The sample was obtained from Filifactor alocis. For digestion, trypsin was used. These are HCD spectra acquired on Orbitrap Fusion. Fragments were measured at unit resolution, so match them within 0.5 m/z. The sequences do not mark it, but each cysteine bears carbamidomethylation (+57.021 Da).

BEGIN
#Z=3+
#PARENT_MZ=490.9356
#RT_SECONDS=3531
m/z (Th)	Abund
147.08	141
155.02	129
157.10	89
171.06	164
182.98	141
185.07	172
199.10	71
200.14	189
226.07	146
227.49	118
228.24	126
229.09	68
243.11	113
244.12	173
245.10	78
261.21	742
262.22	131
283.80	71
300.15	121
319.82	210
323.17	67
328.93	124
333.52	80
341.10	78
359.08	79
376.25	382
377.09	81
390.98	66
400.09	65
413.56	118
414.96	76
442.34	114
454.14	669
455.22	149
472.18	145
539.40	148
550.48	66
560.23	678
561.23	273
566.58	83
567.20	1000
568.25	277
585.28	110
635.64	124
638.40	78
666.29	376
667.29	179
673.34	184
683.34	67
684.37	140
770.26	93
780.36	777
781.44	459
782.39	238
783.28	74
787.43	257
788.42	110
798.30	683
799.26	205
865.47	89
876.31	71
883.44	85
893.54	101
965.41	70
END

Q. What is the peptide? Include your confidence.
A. EADRLVNLALDNK
Estimated confidence: 99%

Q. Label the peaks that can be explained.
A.
147.08 y1+
182.98 b2-H2O+
243.11 y2-H2O+
244.12 y2-NH3+
261.21 y2+
359.08 y3-NH3+
376.25 y3+
377.09 y3+ isotope
454.14 b4-H2O+
455.22 b4-H2O+ isotope
472.18 b4+
539.40 b10-H2O++
560.23 y5+
561.23 y5+ isotope
567.20 b5-H2O+
585.28 b5+
666.29 b6-H2O+
667.29 b6-H2O+ isotope
673.34 y6+
684.37 b6+
780.36 b7-H2O+
781.44 b7-H2O+ isotope
787.43 y7+
788.42 y7+ isotope
798.30 b7+
799.26 b7+ isotope
965.41 b9-NH3+